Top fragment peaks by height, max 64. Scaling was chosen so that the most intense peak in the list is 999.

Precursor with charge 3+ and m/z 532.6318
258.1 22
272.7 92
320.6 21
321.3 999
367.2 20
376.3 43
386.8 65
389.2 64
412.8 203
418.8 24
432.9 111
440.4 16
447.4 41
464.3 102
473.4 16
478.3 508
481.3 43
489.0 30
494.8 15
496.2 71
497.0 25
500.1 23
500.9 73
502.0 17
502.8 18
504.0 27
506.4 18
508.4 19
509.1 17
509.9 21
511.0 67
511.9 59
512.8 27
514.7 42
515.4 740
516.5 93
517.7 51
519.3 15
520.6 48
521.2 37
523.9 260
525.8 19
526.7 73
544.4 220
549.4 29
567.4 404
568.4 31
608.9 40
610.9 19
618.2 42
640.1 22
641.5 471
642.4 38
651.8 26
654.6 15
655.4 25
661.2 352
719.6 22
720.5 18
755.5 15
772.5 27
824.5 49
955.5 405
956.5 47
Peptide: [+229.1629]-HTVPC[+57.0215]MPPAK[+229.1629]
Confidence in the match: 99%
Modified residues: a TMT 6/10/11-plex tag on the N-terminus, carbamidomethylation on C5 and a TMT 6/10/11-plex tag on K10; Elemental formula: C65[13C]8H120N16[15N]2O17S2; Monoisotopic mass: 1594.8729 Da; Precursor mass error: +0.4 ppm; Explained intensity: 67%; Backbone bonds with an ion: 7 of 9; From protein: Targeting protein for Xklp2 (TPX2, Q9ULW0); Position in protein: 194-203; Species: Homo sapiens; Precursor neutral mass: 1594.874 Da
Ion assignments:
258.1 22 ?
272.7 92 y3++
320.6 21 ?
321.3 999 y4++
367.2 20 b1+
376.3 43 y1+
386.8 65 y5++
389.2 64 ?
412.8 203 b5++
418.8 24 ?
432.9 111 ?
440.4 16 ?
447.4 41 y2+
464.3 102 ?
473.4 16 ?
478.3 508 b6++
481.3 43 ?
489.0 30 ?
494.8 15 ?
496.2 71 ?
497.0 25 ?
500.1 23 ?
500.9 73 ?
502.0 17 ?
502.8 18 ?
504.0 27 ?
506.4 18 ?
508.4 19 ?
509.1 17 ?
509.9 21 ?
511.0 67 ?
511.9 59 ?
512.8 27 ?
514.7 42 ?
515.4 740 y7++
516.5 93 ?
517.7 51 ?
519.3 15 ?
520.6 48 ?
521.2 37 ?
523.9 260 ?
525.8 19 ?
526.7 73 ?
544.4 220 y3+
549.4 29 b3-H2O+
567.4 404 b3+
568.4 31 b3+ iso1
608.9 40 ?
610.9 19 ?
618.2 42 ?
640.1 22 ?
641.5 471 y4+
642.4 38 y4+ iso1
651.8 26 ?
654.6 15 ?
655.4 25 ?
661.2 352 ?
719.6 22 ?
720.5 18 ?
755.5 15 ?
772.5 27 y5+
824.5 49 b5+
955.5 405 b6+
956.5 47 b6+ iso1

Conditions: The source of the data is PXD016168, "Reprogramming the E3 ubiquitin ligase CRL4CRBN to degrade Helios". Taxonomy: Homo sapiens. The proteins were cleaved with trypsin. Acquisition details: instrument Orbitrap Fusion Lumos, fragmentation CID. MS2 resolution: low (0.5 m/z tolerance).